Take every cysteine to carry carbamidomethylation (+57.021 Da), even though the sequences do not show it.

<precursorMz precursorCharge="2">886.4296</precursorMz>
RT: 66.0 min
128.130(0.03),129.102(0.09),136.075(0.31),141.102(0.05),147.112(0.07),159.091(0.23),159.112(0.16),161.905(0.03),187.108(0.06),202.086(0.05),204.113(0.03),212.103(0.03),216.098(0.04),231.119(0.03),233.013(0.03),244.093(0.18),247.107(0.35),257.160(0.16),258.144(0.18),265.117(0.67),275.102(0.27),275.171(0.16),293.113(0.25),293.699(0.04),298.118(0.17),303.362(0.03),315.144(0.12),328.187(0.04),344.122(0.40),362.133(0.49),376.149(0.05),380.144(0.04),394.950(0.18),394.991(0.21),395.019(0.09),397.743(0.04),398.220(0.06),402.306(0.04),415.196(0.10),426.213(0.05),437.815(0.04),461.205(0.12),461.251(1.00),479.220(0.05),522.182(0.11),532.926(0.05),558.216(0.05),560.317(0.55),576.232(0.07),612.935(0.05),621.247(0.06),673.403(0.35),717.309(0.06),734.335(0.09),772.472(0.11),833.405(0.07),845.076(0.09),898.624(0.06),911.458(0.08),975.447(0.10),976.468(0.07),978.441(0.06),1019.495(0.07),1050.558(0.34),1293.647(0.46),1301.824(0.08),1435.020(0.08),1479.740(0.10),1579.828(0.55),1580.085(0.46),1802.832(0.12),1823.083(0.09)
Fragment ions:
  147.11 y1 +K
  275.17 y2 +Q
  461.25 y3 +W
  560.32 y4 +V
  673.40 y5 +L
  772.47 y6 +V
  1050.56 y8 +YD
  1293.65 y10 +NE
  1479.74 y12 +SV
  293.11 b2 +EY
  380.14 b3 +S
  129.10 y1-H2O
  257.16 y2-H2O
  258.14 y2-NH3
  275.10 b2-H2O
  362.13 b3-H2O
  461.21 b4-H2O
  576.23 b5-NH3
  265.12 a2
  159.11 int SV-CO
  187.11 int SV
  216.10 int NE-CO
  244.09 int NE
  315.14 int WQ
  328.19 int DVL
  522.18 int NEYD
  136.08 immonium Y
  159.09 immonium W
Rank 1: EYSVNEYDVLVWQK
Conf.: 99%
Other candidates: nothing close
PTMs: none | Monoisotopic mass: 1770.8465 Da | Precursor mass error: -1.0 ppm | Bond coverage: 10 of 13 | Protein match: DUF3421 domain-containing protein (A0A3Q0KSA4) | Location: 141-154 | Protein's organism: Schistosoma mansoni | Observed mass: 1770.845 Da

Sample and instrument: Organism of origin: Schistosoma mansoni. Recorded for this sample: material: esophageal fragment of adult worm; time: adult, 45 days after mouse infection. Digestion protease: trypsin. MS instrument: Q Exactive HF.